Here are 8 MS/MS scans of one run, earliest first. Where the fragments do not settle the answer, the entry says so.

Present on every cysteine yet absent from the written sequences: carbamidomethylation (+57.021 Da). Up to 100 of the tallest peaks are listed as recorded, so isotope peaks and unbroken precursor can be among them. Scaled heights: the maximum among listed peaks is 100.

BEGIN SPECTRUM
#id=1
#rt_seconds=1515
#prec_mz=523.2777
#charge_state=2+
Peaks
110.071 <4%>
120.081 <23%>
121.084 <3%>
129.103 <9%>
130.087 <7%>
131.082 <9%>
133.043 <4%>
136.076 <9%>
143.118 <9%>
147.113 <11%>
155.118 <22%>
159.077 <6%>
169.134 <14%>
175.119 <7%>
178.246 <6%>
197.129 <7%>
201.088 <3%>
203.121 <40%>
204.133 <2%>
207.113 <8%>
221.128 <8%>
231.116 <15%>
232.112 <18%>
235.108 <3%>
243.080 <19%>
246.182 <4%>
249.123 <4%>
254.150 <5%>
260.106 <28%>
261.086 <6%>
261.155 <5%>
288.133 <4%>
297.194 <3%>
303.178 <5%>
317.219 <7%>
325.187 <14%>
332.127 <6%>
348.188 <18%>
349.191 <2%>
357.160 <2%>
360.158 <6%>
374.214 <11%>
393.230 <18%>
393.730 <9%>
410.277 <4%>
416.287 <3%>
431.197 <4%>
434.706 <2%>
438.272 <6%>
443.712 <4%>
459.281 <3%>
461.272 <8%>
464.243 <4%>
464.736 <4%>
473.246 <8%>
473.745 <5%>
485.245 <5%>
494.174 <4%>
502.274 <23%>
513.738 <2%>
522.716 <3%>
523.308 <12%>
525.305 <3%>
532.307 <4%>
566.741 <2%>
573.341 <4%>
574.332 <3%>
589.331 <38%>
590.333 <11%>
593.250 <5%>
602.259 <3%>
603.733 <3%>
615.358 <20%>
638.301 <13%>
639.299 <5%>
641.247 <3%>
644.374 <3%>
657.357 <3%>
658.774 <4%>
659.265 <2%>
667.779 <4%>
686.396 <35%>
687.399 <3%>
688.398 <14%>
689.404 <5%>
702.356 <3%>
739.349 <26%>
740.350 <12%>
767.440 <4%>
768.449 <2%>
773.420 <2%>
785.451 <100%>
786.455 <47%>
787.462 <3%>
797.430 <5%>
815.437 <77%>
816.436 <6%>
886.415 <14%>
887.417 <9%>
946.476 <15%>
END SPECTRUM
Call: VMEAIQAGAR, confident
Peak annotations: y8+ (815.437), a2+ (203.121), y7+ (686.396), y5+ (502.274), y6+ (615.358), y9+ (946.476), b2+ (231.116), y4+ (374.214), y1+ (175.119), internal MEA (332.127), y8+ isotope (816.436), b3+ (360.158), y8-H2O+ (797.430), y3+ (303.178), y5-NH3+ (485.245), b4+ (431.197), y9-H2O++ (464.736), y7+ isotope (687.399)
Further peaks fit a co-eluting peptide: VCPVGAISGGK [z=2] - y1+ (147.113), y2+ (204.133), b2+ (260.106), y3+ (261.155), y4+ (348.188), b3+ (357.160), y5+ (461.272), y6+ (532.307), y7+ (589.331), y8+ (688.398), y9+ (785.451)

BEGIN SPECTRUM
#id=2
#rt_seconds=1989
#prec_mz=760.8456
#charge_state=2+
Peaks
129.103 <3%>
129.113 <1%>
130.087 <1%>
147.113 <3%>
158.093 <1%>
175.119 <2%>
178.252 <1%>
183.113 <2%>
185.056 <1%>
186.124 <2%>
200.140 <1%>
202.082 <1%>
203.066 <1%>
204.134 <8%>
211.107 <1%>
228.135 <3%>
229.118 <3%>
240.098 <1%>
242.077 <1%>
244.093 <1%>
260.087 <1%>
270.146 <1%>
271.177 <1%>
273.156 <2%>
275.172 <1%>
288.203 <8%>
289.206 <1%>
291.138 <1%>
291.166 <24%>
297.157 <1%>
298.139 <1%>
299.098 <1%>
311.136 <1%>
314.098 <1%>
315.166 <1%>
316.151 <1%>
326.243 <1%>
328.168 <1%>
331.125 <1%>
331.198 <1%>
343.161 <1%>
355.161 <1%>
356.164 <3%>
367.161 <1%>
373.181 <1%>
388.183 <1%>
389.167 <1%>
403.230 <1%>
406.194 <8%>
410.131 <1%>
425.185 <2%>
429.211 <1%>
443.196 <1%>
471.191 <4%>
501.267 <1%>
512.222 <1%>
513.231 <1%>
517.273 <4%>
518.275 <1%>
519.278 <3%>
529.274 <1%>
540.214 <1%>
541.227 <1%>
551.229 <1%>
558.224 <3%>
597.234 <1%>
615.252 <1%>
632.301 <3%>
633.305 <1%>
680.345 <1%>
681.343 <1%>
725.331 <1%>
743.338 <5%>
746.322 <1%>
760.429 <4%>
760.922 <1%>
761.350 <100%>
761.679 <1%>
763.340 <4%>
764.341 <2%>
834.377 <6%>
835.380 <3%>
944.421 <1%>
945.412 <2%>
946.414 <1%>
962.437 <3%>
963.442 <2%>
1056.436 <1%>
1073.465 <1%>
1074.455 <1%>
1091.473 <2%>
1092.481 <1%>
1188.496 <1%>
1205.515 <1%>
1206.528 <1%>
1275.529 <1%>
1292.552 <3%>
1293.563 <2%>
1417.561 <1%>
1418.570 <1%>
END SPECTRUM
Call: LNSNEQAMDNDLR via the M+1 peak, confident
Peak annotations: y2+ (288.203), y7+ (834.377), y6+ (763.340), y4+ (517.273), y8+ (962.437), y5+ (632.301), y7+ isotope (835.380), y11+ (1292.552), b2+ (228.135), y1+ (175.119), y8-NH3+ (945.412), y8+ isotope (963.442), y9+ (1091.473), y11+ isotope (1293.563), y6+ isotope (764.341), y10+ (1205.515), b3-NH3+ (298.139), y9+ isotope (1092.481), b2-NH3+ (211.107), y10+ isotope (1206.528), y5+ isotope (633.305), y2+ isotope (289.206), y9-H2O+ (1073.465), y8-H2O+ (944.421), y4+ isotope (518.275), y8-NH3+ isotope (946.414), b3+ (315.166), b4+ (429.211), a2+ (200.140), internal SNE (331.125), y11-NH3+ (1275.529), internal NDL (343.161), y9-NH3+ (1074.455), y10-NH3+ (1188.496), b5-NH3+ (541.227), y1-NH3+ (158.093), y3+ (403.230), b3-H2O+ (297.157), y2-NH3+ (271.177), Imm-R (129.113)

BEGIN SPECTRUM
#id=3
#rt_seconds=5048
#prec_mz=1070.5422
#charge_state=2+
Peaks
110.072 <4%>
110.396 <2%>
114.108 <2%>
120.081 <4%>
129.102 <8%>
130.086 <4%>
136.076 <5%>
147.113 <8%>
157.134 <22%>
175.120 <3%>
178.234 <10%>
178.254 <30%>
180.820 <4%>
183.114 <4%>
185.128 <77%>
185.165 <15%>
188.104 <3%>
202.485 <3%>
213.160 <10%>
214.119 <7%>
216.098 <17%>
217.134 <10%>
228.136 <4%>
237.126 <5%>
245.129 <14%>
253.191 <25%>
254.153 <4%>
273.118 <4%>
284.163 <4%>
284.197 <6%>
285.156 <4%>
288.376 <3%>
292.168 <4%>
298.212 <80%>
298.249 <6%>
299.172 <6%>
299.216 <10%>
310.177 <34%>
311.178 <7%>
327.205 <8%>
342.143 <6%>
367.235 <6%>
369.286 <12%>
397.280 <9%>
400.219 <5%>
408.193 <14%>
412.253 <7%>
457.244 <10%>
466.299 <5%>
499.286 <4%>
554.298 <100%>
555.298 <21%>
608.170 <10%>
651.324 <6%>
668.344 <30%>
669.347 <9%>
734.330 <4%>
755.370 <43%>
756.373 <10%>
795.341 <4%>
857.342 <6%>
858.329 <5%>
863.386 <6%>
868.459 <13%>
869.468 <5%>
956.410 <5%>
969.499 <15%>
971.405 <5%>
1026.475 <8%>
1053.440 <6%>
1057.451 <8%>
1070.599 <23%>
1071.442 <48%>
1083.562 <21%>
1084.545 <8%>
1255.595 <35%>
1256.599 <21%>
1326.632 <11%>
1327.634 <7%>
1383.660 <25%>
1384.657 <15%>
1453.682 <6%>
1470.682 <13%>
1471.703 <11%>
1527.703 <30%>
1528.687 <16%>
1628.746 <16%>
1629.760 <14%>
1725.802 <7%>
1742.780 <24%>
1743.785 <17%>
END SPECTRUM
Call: LALVNTGSGAGDNTLSNPFYK via the M+1 peak, confident
Peak annotations: y4+ (554.298), b3+ (298.212), b2+ (185.128), y6+ (755.370), y11+ (1255.595), y2+ (310.177), y15+ (1527.703), y5+ (668.344), y13+ (1383.660), y17+ (1742.780), a2+ (157.134), y4+ isotope (555.298), y11+ isotope (1256.599), y9+ (1083.562), y17+ isotope (1743.785), internal NT (216.098), y16+ (1628.746), y13+ isotope (1384.657), y8+ (969.499), internal LV-CO (185.165), internal PFY (408.193), y16+ isotope (1629.760), internal PF (245.129), y14+ (1470.682), y7+ (868.459), a4+ (369.286), y12+ (1326.632), y6+ isotope (756.373), internal PF-CO (217.134), b3+ isotope (299.216), y3+ (457.244), internal LV (213.160), y5+ isotope (669.347), b4+ (397.280), y1+ (147.113), internal LVN (327.205), y1-H2O+ (129.102), y2+ isotope (311.178), y12+ isotope (1327.634), internal VN (214.119), internal ALV (284.197), y17-NH3++ (863.386), y5-NH3+ (651.324), y7+ isotope (869.468), Imm-Y (136.076), y1-NH3+ (130.086), y2-H2O+ (292.168), Imm-F (120.081), internal NTG (273.118), internal NT-CO (188.104)

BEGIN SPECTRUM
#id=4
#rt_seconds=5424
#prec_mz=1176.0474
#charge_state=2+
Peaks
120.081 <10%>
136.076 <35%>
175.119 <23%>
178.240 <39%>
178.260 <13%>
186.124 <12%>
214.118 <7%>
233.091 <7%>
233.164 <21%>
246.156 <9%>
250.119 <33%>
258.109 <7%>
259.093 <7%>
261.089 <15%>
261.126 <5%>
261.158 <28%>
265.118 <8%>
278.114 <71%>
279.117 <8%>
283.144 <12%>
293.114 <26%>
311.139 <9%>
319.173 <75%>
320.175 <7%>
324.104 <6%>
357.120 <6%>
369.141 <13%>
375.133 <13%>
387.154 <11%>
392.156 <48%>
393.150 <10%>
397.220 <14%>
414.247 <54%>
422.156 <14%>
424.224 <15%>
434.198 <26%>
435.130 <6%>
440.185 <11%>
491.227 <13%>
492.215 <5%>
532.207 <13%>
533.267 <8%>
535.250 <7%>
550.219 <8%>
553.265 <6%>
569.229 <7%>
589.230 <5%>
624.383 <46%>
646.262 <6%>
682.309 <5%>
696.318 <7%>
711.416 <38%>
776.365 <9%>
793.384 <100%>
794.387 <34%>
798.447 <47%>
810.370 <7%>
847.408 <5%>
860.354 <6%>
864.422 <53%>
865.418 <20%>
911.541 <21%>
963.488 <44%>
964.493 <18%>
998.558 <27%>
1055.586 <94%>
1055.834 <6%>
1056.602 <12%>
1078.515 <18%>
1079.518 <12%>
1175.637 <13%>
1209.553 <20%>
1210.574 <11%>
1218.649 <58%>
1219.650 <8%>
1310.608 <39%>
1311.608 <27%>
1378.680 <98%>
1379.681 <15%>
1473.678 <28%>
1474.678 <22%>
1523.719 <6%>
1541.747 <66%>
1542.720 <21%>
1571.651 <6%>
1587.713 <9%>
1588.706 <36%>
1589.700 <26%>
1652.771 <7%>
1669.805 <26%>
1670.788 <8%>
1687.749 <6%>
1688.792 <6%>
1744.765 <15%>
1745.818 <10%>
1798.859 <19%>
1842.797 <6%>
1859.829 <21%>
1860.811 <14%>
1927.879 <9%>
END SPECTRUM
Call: LFYEEQYCYGSLSSPLPAAR, probable
Protein: Xylose isomerase (Moth_2026, Q2RGW7)
Residues: 105-124
Peak annotations: y13+ (1378.680), y11+ (1055.586), y14+ (1541.747), y12+ (1218.649), y4+ (414.247), y8+ (798.447), y6+ (624.383), y7+ (711.416), Imm-Y (136.076), b2+ (261.158), y10+ (998.558), internal YE (293.114), y15+ (1669.805), y1+ (175.119), y9+ (911.541), a2+ (233.164), y16+ (1798.859), b3+ (424.224), y13+ isotope (1379.681), internal YEE (422.156), y4-NH3+ (397.220), internal EEQ-H2O (369.141), internal FY-CO (283.144), internal EEQ (387.154), internal FYE (440.185), Imm-F (120.081), y2+ (246.156), internal FY (311.139), y17+ (1927.879), internal YEEQ (550.219), internal YE-CO (265.118), y12+ isotope (1219.650), y15-NH3+ (1652.771), internal EQ (258.109), b6+ (810.370), internal EE (259.093), b4-H2O+ (535.250), internal YC (324.104), y14-H2O+ (1523.719), b4+ (553.265), b5+ (682.309)

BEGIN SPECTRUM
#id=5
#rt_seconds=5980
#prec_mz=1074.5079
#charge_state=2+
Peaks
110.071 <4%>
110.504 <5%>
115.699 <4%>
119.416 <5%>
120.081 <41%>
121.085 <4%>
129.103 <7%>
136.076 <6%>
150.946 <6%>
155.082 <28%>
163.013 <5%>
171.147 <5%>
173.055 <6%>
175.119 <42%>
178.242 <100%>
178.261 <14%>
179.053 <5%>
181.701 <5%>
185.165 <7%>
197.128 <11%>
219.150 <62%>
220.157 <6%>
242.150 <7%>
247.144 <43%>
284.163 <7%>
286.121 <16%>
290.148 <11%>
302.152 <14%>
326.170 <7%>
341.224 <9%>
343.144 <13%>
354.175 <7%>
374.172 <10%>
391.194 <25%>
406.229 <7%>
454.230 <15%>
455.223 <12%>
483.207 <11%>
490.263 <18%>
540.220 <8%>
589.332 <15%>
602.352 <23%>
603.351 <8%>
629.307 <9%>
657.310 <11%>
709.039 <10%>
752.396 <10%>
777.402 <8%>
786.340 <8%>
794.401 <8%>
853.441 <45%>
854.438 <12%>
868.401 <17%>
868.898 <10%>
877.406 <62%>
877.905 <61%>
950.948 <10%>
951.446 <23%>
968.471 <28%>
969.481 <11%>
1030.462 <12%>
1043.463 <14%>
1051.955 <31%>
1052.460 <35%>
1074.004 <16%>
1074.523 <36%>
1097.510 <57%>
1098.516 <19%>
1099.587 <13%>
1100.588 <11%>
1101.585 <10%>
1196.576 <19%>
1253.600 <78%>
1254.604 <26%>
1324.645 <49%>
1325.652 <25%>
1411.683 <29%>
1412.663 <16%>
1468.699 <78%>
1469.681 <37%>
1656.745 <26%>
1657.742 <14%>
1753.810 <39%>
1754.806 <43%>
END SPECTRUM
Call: FVFPGMGSAGVEDTYVVTDR via the M+1 peak, confident
Peak annotations: y11+ (1253.600), y14+ (1468.699), a2+ (219.150), y17++ (877.406), y17++ isotope (877.905), y9+ (1097.510), y12+ (1324.645), y7+ (853.441), b2+ (247.144), y17+ isotope (1754.806), y1+ (175.119), Imm-F (120.081), y17+ (1753.810), y13+ (1411.683), internal PG (155.082), y8+ (968.471), y11+ isotope (1254.604), y16+ (1656.745), y3+ (391.194), y12+ isotope (1325.652), b10+ (951.446), y10+ (1196.576), y9+ isotope (1098.516), y4+ (490.263), y17-H2O++ (868.401), prec++ (1074.004), internal PGM (286.121), y5+ (589.332), internal FPG (302.152), y16+ isotope (1657.742), internal PGMG (343.144), y7+ isotope (854.438), y2+ (290.148), y8+ isotope (969.481), y17-H2O++ isotope (868.898), y3-NH3+ (374.172), y18++ (950.948), y6+ (752.396), Imm-Y (136.076), Imm-F isotope (121.085)

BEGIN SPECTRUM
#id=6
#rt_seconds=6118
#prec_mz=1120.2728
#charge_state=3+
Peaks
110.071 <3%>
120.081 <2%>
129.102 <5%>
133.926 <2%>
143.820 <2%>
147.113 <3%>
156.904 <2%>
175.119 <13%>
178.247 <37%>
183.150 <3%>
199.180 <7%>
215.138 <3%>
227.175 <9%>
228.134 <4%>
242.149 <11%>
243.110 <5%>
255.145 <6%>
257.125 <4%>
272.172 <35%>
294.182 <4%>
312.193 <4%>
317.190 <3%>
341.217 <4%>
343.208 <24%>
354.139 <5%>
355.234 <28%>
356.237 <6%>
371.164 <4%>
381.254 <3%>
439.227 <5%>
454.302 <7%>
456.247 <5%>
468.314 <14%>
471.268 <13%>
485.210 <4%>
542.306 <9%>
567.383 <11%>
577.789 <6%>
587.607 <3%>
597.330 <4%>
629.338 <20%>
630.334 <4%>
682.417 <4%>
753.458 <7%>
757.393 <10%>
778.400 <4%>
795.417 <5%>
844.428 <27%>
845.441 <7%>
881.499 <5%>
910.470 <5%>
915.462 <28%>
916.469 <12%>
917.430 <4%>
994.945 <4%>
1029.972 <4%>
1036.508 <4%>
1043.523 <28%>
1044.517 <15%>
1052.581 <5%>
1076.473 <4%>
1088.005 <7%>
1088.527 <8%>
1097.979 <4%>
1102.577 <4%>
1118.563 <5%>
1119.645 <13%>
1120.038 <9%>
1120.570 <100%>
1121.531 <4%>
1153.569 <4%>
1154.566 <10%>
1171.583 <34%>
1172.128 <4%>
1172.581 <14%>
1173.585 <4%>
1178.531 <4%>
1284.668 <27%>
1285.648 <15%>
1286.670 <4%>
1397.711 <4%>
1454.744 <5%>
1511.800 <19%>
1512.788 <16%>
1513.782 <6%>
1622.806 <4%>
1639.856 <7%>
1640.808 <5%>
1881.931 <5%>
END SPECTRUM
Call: LLQLVDAQGNPITLNQQGGLLQQASQSAQAPR via the M+1 peak, confident
Protein: Flp pilus assembly CpaB (Moth_0334, Q2RLM1)
Residues: 162-193
Peak annotations: y2+ (272.172), y11+ (1171.583), y10+ (1043.523), y9+ (915.462), b3+ (355.234), y8+ (844.428), y12+ (1284.668), y3+ (343.208), y6+ (629.338), y15+ (1511.800), b4+ (468.314), y11+ isotope (1172.581), y1+ (175.119), y4+ (471.268), y9+ isotope (916.469), internal LQ (242.149), b5+ (567.383), y11-NH3+ (1154.566), y7+ (757.393), y5+ (542.306), b2+ (227.175), b7+ (753.458), y16+ (1639.856), internal LQLV (454.302), a2+ (199.180), y11-NH3++ (577.789), y2-NH3+ (255.145), b3+ isotope (356.237), b8+ (881.499), b10+ (1052.581), internal QLVD (456.247), internal NQ (243.110), y18+ (1881.931), internal PIT (312.193), internal LN (228.134), internal QLV (341.217), y11+ 2nd isotope (1173.585), b6+ (682.417), internal PIT-H2O (294.182), internal QQ (257.125), y16-NH3+ (1622.806), y11-H2O+ (1153.569), internal IT (215.138)

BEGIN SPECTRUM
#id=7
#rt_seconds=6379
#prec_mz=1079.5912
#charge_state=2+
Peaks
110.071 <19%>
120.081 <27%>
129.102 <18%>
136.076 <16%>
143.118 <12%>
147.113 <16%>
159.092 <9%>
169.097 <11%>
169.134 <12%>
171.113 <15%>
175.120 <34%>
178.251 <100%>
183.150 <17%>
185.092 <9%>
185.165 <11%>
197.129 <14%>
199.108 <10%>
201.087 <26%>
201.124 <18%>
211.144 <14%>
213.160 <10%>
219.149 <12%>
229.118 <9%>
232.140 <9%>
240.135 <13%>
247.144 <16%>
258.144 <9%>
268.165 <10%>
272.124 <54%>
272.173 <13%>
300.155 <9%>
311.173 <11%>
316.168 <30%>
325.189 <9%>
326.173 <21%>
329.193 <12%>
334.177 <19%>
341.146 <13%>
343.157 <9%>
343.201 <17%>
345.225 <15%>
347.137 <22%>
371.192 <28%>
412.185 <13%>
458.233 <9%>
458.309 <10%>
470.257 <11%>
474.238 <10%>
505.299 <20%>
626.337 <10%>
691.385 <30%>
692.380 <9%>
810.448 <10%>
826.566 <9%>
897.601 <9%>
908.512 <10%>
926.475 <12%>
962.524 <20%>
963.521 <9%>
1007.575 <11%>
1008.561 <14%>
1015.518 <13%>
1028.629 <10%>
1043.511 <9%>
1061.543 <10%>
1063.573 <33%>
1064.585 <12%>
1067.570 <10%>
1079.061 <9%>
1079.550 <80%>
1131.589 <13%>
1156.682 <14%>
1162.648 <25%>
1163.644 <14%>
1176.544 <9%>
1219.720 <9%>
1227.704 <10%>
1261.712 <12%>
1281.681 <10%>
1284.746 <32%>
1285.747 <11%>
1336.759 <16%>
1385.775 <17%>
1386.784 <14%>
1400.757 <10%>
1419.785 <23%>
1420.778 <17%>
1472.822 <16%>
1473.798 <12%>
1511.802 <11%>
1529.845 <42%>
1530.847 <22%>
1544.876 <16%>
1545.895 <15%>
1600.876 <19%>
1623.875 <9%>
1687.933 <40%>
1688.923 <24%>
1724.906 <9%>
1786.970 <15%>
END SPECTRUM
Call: AEAVVSAGSTGAQMAAALLILGR via the M+1 peak, confident
Protein: Phosphate acyltransferase (plsX, A0A1D7X9U9)
Residues: 93-115
Peak annotations: b3+ (272.124), y16+ (1529.845), y18+ (1687.933), y1+ (175.120), y13+ (1284.746), b4+ (371.192), b2+ (201.087), y18+ isotope (1688.923), y16+ isotope (1530.847), y17+ (1600.876), y14+ (1385.775), y15+ (1472.822), y3+ (345.225), y19+ (1786.970), y11+ (1156.682), y14+ isotope (1386.784), internal VSA-H2O (240.135), b5+ (470.257), y13+ isotope (1285.747), y10+ (1028.629), y12+ (1227.704), y4+ (458.309), internal VSA (258.144), y8+ (826.566), internal EAV (300.155), y2+ (232.140), y9+ (897.601)

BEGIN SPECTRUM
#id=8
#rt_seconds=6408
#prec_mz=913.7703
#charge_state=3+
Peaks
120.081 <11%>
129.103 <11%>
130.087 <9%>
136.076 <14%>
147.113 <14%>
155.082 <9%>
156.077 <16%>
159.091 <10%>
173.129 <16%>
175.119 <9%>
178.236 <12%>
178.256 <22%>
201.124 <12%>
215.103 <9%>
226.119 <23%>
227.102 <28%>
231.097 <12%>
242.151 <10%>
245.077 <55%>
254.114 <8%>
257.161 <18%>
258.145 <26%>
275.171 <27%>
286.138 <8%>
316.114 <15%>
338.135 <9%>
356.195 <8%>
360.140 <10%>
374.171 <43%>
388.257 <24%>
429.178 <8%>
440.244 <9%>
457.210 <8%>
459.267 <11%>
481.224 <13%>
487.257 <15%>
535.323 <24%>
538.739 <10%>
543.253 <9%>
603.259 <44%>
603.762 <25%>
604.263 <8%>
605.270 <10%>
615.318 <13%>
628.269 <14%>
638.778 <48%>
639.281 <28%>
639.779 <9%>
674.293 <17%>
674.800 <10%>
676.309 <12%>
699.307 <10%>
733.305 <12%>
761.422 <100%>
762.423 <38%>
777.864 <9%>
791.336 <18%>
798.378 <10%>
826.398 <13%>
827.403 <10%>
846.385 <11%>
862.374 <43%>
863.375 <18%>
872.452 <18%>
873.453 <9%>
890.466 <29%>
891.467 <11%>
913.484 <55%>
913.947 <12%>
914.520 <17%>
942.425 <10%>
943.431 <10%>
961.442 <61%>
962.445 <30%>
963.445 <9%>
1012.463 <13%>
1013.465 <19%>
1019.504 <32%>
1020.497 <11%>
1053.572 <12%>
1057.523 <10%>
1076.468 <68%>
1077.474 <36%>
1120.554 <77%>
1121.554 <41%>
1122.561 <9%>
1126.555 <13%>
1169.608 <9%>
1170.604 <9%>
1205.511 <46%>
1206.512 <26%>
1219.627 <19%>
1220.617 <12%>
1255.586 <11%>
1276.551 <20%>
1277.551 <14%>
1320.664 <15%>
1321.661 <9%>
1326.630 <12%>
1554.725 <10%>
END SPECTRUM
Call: YPASWADAVDEAAATVTEEPEFIQK via the M+1 peak, likely; or PYASWADAVDEAAATVTEEPEFIQK via the M+1 peak, unlikely
Peak annotations (best match): y6+ (761.422), y9+ (1120.554), b10+ (1076.468), b9+ (961.442), internal DE (245.077), b11+ (1205.511), internal PEF (374.171), b8+ (862.374), y9+ isotope (1121.554), y6+ isotope (762.423), b10+ isotope (1077.474), y8+ (1019.504), b9+ isotope (962.445), y7+ (890.466), internal EP (227.102), y2+ (275.171), b11+ isotope (1206.512), y2-NH3+ (258.145), y4+ (535.323), y3+ (388.257), b12+ (1276.551), y10+ (1219.627), b7+ (791.336), b8+ isotope (863.375), y2-H2O+ (257.161), y7-H2O+ (872.452), internal TV-CO (173.129), y11+ (1320.664), internal PEFI (487.257), internal DEA (316.114), b12+ isotope (1277.551), y1+ (147.113), Imm-Y (136.076), internal PASWAD (628.269), internal PEFIQ (615.318), internal TV (201.124), internal TE (231.097), b6+ (676.309), y7+ isotope (891.467), y1-H2O+ (129.103), Imm-F (120.081), internal TEE (360.140), internal IQ (242.151), b5+ (605.270), b9-H2O+ (943.431), Imm-W (159.091), y11+ isotope (1321.661), y9+ 2nd isotope (1122.561), internal VD (215.103), y7-H2O+ isotope (873.453), b9+ 2nd isotope (963.445), y1-NH3+ (130.087), internal DAV (286.138)

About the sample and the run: The sample is from Moorella thermoacetica ATCC 39073. Proteolysis was carried out with trypsin. Spectra were acquired by HCD fragmentation; the instrument was Orbitrap Fusion Lumos.